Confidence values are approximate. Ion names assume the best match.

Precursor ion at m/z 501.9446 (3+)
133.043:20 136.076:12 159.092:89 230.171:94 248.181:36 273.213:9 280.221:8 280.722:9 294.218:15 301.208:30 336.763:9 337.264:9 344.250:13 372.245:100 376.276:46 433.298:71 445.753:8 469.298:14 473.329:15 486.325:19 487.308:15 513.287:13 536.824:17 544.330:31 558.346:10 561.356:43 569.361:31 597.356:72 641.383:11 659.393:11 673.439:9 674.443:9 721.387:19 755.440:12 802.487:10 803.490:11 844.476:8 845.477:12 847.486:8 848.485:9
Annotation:
* 372.25 = b2+
* 230.17 = whole tag
* 159.09 = imm. W
* 597.36 = b4+
* 433.30 = y2+
* 376.28 = y1+
* 561.36 = y3+
* 569.36 = a4+
* 544.33 = y3-NH3+
* 301.21 = b1+
* 133.04 = imm. C(cam)
* 721.39 = y4+
* 469.30 = b3+
* 344.25 = a2+
* 273.21 = a1+
Shortlist:
#1 [TMT6plex]-AAPQWC[Carbamidomethyl]QGK[TMT6plex], probability 0.99
Elemental formula: C61[13C]8H108N16[15N]2O17S
Monoisotopic mass: 1502.8070 Da
Precursor mass error: +3.3 ppm
Organism: Mus musculus
Measured neutral mass: 1502.812 Da

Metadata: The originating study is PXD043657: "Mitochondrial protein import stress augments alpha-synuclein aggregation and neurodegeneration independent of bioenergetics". Biological source: Mus musculus. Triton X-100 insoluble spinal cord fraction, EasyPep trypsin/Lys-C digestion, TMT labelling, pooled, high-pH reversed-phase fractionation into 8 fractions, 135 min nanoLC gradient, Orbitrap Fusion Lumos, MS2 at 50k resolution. Sample conditions: material: spinal cord, Triton X-100 insoluble fraction; extract: 0.5% Triton X-100 insoluble fraction. Enzyme used for proteolysis: trypsin. MS instrument: Orbitrap Fusion Lumos.